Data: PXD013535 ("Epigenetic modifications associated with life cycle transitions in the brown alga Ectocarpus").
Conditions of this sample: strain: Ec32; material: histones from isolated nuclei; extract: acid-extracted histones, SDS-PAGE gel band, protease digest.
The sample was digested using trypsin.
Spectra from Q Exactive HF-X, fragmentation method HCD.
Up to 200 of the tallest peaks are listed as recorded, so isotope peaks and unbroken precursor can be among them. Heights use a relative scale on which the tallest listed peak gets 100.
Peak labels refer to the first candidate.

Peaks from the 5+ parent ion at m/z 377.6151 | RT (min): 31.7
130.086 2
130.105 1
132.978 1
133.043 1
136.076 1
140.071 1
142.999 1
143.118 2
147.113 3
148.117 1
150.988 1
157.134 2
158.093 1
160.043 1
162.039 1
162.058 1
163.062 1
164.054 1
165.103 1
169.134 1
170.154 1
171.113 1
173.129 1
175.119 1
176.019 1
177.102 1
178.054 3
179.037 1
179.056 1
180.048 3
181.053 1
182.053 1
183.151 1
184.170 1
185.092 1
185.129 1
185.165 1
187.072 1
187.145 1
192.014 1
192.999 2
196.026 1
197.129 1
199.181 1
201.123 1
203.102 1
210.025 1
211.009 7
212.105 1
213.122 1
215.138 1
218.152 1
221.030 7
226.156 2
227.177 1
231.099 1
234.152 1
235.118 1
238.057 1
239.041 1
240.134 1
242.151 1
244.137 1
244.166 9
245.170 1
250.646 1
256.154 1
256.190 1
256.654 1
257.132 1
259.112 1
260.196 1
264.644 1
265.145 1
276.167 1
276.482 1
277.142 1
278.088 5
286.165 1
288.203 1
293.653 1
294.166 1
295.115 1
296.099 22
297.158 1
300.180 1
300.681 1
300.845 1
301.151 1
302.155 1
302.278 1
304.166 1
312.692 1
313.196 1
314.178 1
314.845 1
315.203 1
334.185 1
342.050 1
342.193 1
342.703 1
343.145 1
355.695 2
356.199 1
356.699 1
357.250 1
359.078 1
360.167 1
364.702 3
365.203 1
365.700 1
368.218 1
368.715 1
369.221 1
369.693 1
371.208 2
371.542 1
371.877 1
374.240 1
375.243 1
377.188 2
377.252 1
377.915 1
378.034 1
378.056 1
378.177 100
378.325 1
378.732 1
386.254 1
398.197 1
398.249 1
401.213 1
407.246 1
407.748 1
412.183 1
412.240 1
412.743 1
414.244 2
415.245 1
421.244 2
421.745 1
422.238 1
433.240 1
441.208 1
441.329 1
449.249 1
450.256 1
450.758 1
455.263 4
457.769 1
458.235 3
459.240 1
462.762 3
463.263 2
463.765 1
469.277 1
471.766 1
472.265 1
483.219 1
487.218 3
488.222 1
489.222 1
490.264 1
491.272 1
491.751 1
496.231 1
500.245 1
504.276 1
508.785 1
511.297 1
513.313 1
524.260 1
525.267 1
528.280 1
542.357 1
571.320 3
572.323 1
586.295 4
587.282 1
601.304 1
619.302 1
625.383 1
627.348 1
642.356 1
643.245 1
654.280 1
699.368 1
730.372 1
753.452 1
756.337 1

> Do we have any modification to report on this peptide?
Nope.

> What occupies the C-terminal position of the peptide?
Lysine [K].

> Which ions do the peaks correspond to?
147.113 (y_1), 244.166 (y_2), 730.372 (y_7), 294.166 (b_2), 528.280 (b_4), 264.644 (b_4(2+)), 627.348 (b_5), 314.178 (b_5(2+)), 364.702 (b_6(2+)), 421.244 (b_7(2+)), 471.766 (b_8(2+)), 314.845 (b_8(3+)), 130.086 (y_1-NH3), 226.156 (y_2-H2O), 277.142 (b_2-NH3), 355.695 (b_6-H2O(2+)), 412.240 (b_7-H2O(2+)), 462.762 (b_8-H2O(2+)), 148.117 (y_1 isotope), 245.170 (y_2 isotope), 356.199 (b_6-H2O(2+) isotope), 356.699 (b_6-H2O(2+) 2nd isotope), 365.203 (b_6(2+) isotope), 412.743 (b_7-H2O(2+) isotope), 421.745 (b_7(2+) isotope), 463.263 (b_8-H2O(2+) isotope), 463.765 (b_8-H2O(2+) 2nd isotope), 472.265 (b_8(2+) isotope)

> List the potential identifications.
  HRPHVTLTLVGEKGDPK	firm, 99%

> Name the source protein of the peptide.
PhoD-like phosphatase metallophosphatase domain-containing protein (Esi_0166_0065, D7FMC9), residues 433 to 449.